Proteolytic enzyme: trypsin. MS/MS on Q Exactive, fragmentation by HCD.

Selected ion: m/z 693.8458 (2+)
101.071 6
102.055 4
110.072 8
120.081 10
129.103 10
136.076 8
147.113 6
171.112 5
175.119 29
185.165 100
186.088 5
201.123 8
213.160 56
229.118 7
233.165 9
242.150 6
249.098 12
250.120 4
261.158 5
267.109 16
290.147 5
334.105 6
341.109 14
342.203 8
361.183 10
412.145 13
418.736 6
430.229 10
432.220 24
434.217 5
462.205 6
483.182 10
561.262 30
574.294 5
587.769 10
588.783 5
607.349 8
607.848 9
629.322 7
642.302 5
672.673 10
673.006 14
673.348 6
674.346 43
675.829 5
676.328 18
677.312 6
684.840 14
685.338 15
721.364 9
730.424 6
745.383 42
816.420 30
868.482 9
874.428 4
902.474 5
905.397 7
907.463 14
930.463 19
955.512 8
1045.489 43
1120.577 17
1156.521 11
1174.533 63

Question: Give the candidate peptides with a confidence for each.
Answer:
* LVEN[Deamidated]NAALEAADR - very strong, 99%

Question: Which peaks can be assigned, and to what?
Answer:
* 102.06 = Imm-E
* 175.12 = y1
* 185.17 = a2
* 186.09 = int(NA)
* 201.12 = int(VE-CO)
* 213.16 = b2
* 229.12 = int(VE)
* 290.15 = y2
* 342.20 = b3
* 361.18 = y3
* 432.22 = y4
* 561.26 = y5
* 587.77 = y11++
* 674.35 = y6
* 684.84 = precursor-H2O++
* 685.34 = precursor-NH3++
* 745.38 = y7
* 816.42 = y8
* 930.46 = y9
* 1045.49 = y10
* 1156.52 = y11-H2O
* 1174.53 = y11

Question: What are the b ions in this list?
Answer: b2 and b3.

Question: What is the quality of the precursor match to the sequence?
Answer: The error is -1.2 ppm relative to the theoretical m/z of 693.8466.

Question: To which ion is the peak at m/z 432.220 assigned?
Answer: m/z 432.220 represents y4, namely the last 4 residues (AADR), charge 1+.

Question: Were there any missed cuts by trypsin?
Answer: Zero missed sites.